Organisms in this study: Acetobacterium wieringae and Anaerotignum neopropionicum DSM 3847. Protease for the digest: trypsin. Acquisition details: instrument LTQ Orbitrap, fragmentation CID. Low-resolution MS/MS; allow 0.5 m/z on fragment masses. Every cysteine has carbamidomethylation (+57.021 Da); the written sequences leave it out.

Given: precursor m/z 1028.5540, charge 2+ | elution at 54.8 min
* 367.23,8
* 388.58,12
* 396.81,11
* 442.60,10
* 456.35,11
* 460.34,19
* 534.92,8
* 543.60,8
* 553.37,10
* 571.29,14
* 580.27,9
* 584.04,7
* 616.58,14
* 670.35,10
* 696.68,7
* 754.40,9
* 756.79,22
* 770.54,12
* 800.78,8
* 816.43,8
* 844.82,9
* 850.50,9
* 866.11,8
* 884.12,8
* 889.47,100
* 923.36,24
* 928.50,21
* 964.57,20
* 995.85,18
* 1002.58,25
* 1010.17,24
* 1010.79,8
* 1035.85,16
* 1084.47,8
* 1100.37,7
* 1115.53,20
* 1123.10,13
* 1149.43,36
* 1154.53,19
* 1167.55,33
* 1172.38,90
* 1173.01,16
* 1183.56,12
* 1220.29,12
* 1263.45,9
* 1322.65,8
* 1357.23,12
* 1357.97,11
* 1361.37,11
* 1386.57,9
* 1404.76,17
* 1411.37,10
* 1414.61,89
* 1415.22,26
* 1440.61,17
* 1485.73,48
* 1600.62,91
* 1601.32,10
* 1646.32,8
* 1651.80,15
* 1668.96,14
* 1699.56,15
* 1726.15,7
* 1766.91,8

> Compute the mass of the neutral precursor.
(m/z − 1.00728) × 2 = 2055.093 Da.

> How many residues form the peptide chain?
It has 21 residues.

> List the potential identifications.
EAGVVDAGGQGLICIVEGALK [90%]

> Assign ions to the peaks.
{"456.35": "b5", "553.37": "b6-H2O", "571.29": "b6", "800.78": "y16++", "850.50": "y17++", "866.11": "b10-H2O", "889.47": "y8", "923.36": "b11-H2O", "928.50": "y19++", "1002.58": "y9", "1115.53": "y10", "1149.43": "b13-H2O", "1154.53": "y11-H2O", "1167.55": "b13", "1172.38": "y11", "1414.61": "y14", "1440.61": "b15", "1485.73": "y15", "1600.62": "y16", "1651.80": "b17-NH3", "1668.96": "b17"}

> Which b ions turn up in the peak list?
b5, b6, b13, b15 and b17.